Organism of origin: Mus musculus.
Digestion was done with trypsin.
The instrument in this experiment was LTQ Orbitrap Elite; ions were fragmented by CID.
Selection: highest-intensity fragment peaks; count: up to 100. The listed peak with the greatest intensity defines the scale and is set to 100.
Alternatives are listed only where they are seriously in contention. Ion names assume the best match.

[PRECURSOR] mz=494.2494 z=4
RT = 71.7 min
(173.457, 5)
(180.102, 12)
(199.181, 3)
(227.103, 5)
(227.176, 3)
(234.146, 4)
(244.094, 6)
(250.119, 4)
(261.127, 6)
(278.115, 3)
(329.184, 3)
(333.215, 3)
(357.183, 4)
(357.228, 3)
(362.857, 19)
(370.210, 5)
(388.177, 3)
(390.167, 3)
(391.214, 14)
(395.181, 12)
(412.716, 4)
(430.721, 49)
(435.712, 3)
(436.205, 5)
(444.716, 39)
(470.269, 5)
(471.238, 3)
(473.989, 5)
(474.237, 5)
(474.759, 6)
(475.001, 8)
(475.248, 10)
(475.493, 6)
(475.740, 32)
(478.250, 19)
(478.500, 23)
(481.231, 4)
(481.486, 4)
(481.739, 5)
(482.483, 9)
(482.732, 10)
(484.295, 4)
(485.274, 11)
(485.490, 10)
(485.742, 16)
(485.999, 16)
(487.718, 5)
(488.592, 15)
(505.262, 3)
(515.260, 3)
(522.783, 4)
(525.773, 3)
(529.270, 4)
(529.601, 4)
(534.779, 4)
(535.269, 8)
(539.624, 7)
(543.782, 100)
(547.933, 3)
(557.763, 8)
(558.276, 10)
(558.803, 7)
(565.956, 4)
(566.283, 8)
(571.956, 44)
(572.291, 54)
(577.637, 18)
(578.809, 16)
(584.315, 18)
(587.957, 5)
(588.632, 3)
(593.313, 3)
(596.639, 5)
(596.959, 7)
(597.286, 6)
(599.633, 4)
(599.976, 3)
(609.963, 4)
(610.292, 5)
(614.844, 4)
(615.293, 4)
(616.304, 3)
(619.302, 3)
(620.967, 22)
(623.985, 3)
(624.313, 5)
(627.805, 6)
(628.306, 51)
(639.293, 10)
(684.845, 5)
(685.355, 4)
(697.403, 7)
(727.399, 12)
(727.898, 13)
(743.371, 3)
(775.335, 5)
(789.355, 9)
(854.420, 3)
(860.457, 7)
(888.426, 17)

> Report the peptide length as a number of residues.
Residue count: 16.

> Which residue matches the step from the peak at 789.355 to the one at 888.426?
A gap of 99.071 fits valine (V), residue mass 99.068.

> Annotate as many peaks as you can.
234.15 y2
261.13 b2
333.22 y3
362.86 y9^3+
390.17 internal PEY
395.18 b6^2+
435.71 b7-H2O^2+
436.21 b7-NH3^2+
444.72 b7^2+
470.27 y4
478.25 precursor-CH4SO^4+
478.50 precursor-CH4SO^4+ 13C
529.27 y13^3+
529.60 y13^3+ 13C
534.78 y9-H2O^2+
535.27 y9-NH3^2+
543.78 y9^2+
547.93 b13^3+
557.76 b9^2+
571.96 y14^3+
572.29 y14^3+ 13C
584.32 y5
593.31 y10^2+
609.96 b15^3+
620.97 y15^3+
639.29 b10^2+
697.40 y6
789.36 b6
860.46 y7
888.43 b7

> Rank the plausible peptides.
LM(+15.99)QDREVPEYLNHVSK (very strong)

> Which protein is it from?
Cullin-4A (Cul4a, Q3TCH7), residues 250 to 265.

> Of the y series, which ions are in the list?
y2, y3, y4, y5, y6, y7, y9, y10, y13, y14 and y15.

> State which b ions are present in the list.
b2, b6, b7, b9, b10, b13 and b15.